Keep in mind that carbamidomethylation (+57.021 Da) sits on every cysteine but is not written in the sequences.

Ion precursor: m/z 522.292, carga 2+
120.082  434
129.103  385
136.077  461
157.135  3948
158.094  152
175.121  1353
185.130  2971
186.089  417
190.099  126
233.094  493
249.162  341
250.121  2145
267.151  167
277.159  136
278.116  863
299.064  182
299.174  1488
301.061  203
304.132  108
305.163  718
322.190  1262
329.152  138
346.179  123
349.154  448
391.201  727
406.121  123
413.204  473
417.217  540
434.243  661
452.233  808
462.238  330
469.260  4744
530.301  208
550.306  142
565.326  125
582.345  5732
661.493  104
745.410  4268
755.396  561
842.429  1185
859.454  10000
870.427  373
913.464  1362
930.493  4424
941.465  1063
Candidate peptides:
1. LANYIFFR 99%
Share of listed intensity explained: 90%; Cleavages seen: 7 of 7; From protein: Serpin A12 (SERPINA12, Q8IW75); Location: 204-211; Protein's organism: Homo sapiens; Precursor neutral mass: 1042.569 Da; Order not fixed by the main ion series: none
Interpreted peaks:
- 120.082: F immonium
- 136.077: Y immonium
- 157.135: a2
- 158.094: y1-17
- 175.121: y1
- 185.130: b2
- 186.089: int(AN)
- 249.162: int(YI-28)
- 250.121: int(NY-28)
- 277.159: int(YI)
- 278.116: int(NY)
- 299.174: b3
- 305.163: y2-17
- 322.190: y2
- 349.154: int(ANY)
- 391.201: int(NYI)
- 434.243: a4
- 452.233: y3-17
- 462.238: b4
- 469.260: y3
- 582.345: y4
- 745.410: y5
- 842.429: y6-17
- 859.454: y6
- 913.464: y7-17
- 930.493: y7

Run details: Organism(s): Homo sapiens. Which fragmentation method? HCD.